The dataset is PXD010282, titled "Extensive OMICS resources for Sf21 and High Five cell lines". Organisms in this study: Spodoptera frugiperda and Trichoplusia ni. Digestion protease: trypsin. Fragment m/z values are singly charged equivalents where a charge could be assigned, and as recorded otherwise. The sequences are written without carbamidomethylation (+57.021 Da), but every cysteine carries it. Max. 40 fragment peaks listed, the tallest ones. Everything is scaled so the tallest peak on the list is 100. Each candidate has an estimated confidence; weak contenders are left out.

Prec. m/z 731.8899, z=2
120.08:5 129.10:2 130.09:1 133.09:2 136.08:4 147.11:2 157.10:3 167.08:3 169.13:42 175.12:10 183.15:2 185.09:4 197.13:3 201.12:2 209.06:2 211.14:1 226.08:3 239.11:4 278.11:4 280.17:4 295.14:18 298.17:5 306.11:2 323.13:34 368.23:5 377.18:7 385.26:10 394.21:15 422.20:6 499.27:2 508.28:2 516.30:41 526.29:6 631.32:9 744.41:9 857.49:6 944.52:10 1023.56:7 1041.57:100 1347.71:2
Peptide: [Gln->pyro-Glu]-QNPVPSLLDMPIR 0.99
Monoisotopic mass: 1461.7650 Da | Precursor error: +0.2 ppm | Intensity explained: 91% | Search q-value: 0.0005 | Measured neutral mass: 1461.765 Da
Identified fragments:
120.08 5 ?
129.10 2 ?
130.09 1 ?
133.09 2 ?
136.08 4 ?
147.11 2 ?
157.10 3 int PS-CO
167.08 3 int PS-H2O
169.13 42 int PV-CO
175.12 10 y1
183.15 2 int PI-CO
185.09 4 int PS
197.13 3 int PV
201.12 2 int SL
209.06 2 b2-NH3
211.14 1 int PI
226.08 3 b2
239.11 4 ?
278.11 4 ?
280.17 4 int PSL-H2O
295.14 18 a3
298.17 5 int PSL
306.11 2 b3-NH3
323.13 34 b3
368.23 5 y3-NH3
377.18 7 ?
385.26 10 y3
394.21 15 a4
422.20 6 b4
499.27 2 y4-NH3
508.28 2 ?
516.30 41 y4
526.29 6 int PSLLD
631.32 9 y5
744.41 9 y6
857.49 6 y7
944.52 10 y8
1023.56 7 y9-H2O
1041.57 100 y9
1347.71 2 ?